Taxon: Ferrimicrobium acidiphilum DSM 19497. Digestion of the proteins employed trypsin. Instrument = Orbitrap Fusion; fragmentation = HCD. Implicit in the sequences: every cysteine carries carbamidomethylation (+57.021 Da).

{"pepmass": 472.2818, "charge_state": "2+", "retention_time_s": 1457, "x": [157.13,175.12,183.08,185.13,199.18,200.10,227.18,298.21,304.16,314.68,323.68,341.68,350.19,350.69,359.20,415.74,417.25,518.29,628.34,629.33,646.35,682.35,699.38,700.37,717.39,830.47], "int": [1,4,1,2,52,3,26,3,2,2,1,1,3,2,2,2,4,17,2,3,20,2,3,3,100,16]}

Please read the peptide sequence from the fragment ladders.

The precursor's neutral mass is 942.549 Da, given m/z 472.2818 and charge 2+.

Reading from the C-terminal end, the y series starts at water plus a proton (19.018):
y1 175.12: +156.10 = R
y2 304.16: +129.04 = E
y3 417.25: +113.09 = L/I
y4 518.29: +101.04 = T
y5 646.35: +128.06 = Q
y6 717.39: +71.04 = A
y7 830.47: +113.08 = L/I
From the final y ion to the whole peptide (MH+): 113.09 = L/I

Reading from the N-terminal end, the b series starts at a proton (1.007):
b2 227.18: +226.17 = maybe L/I + L/I
b3 298.21: +71.03 = A

The peptide assignment is LLAQTLER, for which the calculated mass is 942.550 Da. The masses do not tell L from I, so that choice is not read from the ladders.

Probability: 0.99
Marked peaks: LA-CO internal (157.13), y1 (175.12), LA internal (185.13), a2 (199.18), AQ internal (200.10), b2 (227.18), b3 (298.21), y2 (304.16), y5-H2O^2 (314.68), y5^2 (323.68), y6-H2O^2 (350.19), y6-NH3^2 (350.69), y6^2 (359.20), y7^2 (415.74), y3 (417.25), y4 (518.29), y5-H2O (628.34), y5-NH3 (629.33), y5 (646.35), y6-H2O (699.38), y6-NH3 (700.37), y6 (717.39), y7 (830.47)